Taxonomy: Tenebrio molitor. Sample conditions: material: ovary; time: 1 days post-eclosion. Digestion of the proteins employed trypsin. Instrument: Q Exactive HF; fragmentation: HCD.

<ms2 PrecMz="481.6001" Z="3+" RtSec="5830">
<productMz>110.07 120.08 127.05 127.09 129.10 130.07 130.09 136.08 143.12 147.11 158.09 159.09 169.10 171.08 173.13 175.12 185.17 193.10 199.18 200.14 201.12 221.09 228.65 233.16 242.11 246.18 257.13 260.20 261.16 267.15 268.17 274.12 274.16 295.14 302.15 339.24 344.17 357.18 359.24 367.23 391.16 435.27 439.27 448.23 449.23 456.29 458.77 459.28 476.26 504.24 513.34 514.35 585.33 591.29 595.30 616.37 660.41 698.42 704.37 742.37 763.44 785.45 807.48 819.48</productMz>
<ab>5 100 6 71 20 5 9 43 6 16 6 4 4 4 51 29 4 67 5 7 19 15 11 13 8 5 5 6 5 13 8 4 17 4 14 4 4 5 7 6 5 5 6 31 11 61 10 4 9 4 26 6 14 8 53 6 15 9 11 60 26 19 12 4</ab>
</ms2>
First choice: GDISTAISLEPALR [fairly high, 90%]
Modifications: none; Formula: C62H107N17O22; Calculated mass: 1441.7777 Da; Precursor error: +0.6 ppm; Bond coverage: 6 of 13; Protein's organism: Tenebrio molitor
Labelled peaks:
- y1-NH3, 158.09
- y1, 175.12
- y4++, 228.65
- y3, 359.24
- y4-NH3, 439.27
- y4, 456.29
- y5, 585.33
- y6, 698.42
- y7, 785.45